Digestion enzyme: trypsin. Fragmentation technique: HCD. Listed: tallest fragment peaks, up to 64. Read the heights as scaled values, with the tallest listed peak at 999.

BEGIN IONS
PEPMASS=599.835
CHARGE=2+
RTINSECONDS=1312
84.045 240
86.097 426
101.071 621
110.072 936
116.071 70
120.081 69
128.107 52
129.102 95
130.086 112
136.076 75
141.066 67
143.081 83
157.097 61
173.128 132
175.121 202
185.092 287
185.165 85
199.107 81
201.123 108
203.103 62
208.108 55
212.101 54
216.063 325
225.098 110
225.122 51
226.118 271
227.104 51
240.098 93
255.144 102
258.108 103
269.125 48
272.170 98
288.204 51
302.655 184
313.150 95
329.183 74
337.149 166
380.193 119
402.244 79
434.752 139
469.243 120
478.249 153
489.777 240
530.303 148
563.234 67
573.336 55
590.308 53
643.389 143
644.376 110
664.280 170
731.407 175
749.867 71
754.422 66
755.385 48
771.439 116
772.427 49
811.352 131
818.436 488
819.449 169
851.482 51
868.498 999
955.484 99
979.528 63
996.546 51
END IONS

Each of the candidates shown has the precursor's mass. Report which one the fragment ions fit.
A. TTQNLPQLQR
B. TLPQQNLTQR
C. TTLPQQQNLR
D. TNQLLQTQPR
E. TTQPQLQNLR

It is E, TTQPQLQNLR. Series b and y, matched ions: 5 for A, 1 for B, 6 for C, 2 for D and 10 for E.

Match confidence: fairly high
Fragment assignments: [(175.121, "y1"), (288.204, "y2"), (402.244, "y3"), (530.303, "y4"), (643.389, "y5"), (771.439, "y6"), (868.498, "y7"), (434.752, "y7++"), (996.546, "y8"), (203.103, "b2"), (754.422, "y6-NH3"), (851.482, "y7-NH3"), (979.528, "y8-NH3"), (185.092, "b2-H2O"), (313.150, "b3-H2O"), (84.045, "Q-NH3 immonium"), (86.097, "L/I immonium"), (101.071, "Q immonium")]